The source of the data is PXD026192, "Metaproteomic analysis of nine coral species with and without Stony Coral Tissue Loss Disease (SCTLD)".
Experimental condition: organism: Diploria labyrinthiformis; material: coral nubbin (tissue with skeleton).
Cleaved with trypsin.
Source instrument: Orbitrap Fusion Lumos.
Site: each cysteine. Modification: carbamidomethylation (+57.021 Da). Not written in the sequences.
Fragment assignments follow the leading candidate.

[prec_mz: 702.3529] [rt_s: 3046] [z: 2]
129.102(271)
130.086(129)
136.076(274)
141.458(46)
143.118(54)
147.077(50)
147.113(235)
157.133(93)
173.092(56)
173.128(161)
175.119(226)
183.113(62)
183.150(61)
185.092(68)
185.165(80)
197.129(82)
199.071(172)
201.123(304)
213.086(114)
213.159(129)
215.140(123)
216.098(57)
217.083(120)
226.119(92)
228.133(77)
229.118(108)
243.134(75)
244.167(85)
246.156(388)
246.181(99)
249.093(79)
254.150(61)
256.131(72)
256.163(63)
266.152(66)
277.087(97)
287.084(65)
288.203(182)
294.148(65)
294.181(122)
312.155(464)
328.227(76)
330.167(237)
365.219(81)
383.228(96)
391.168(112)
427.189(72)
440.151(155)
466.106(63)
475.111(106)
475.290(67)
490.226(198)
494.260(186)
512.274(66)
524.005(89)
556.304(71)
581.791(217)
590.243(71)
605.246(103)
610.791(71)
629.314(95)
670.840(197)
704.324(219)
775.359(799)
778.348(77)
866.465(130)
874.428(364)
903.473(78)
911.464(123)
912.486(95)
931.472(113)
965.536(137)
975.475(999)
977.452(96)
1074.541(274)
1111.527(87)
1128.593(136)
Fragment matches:
ion	m/z
y(1)	175.119
y(2)	246.156
y(4)	490.226
y(6)	704.324
y(7)	775.359
y(8)	874.428
y(9)	975.475
y(10)	1074.541
b(2)	217.083
b(3)	330.167
y(12)-NH3 2+	629.314
b(2)-H2O	199.071
b(3)-H2O	312.155
b(5)-H2O	512.274
int SL-CO	173.128
int SL-H2O	183.113
int LV-CO	185.165
int SL	201.123
int LV	213.159
Leading candidate: ESLVTVAVDEDAR, probability 0.90
Modified residues: none | Elemental formula: C58H98N16O24 | Calculated mass: 1402.6940 Da | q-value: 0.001 | Measured neutral mass: 1402.691 Da | Order taken from the database: E1-S2, V8-D9, E10-D11